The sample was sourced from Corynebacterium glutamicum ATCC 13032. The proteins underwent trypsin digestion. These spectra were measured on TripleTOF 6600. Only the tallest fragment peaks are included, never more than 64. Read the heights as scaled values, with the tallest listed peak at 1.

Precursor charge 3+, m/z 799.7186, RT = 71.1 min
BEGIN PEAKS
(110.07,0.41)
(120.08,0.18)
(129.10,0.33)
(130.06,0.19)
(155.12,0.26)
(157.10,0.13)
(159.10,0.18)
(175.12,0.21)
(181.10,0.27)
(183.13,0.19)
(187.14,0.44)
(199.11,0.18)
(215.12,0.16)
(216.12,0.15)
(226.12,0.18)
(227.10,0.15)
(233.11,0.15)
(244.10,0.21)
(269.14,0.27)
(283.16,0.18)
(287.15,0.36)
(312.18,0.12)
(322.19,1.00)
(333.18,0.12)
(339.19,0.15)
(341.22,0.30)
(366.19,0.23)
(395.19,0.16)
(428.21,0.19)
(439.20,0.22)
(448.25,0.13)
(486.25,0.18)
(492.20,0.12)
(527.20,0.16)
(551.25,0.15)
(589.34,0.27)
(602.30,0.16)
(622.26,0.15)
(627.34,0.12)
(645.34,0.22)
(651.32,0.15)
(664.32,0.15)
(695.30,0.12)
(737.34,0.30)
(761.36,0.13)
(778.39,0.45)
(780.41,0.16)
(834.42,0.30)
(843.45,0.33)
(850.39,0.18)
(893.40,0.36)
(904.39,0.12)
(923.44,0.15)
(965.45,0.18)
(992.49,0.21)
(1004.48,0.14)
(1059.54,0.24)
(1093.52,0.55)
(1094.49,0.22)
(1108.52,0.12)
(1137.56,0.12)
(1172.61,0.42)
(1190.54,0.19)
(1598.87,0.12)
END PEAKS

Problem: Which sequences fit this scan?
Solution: ATNAPLHEMELPTVDQVNDFR (98%)

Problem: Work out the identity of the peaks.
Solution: 175.12 (y_1); 322.19 (y_2); 551.25 (y_4); 778.39 (y_6); 893.40 (y_7); 992.49 (y_8); 1093.52 (y_9); 834.42 (b_8); 965.45 (b_9); 1094.49 (b_10); 761.36 (y_6-17); 1190.54 (b_11-17); 110.07 (imm. H); 120.08 (imm. F)

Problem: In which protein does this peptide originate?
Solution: ATP-dependent RNA helicase DeaD (deaD, Q8NR96), residues 459 to 479.

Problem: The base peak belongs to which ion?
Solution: Ion: y_2. m/z: 322.19. Corresponds to the last 2 residues (FR), charge 1+.

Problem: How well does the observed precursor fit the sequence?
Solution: Calculation gives m/z 799.7216, hence an error of -3.8 ppm.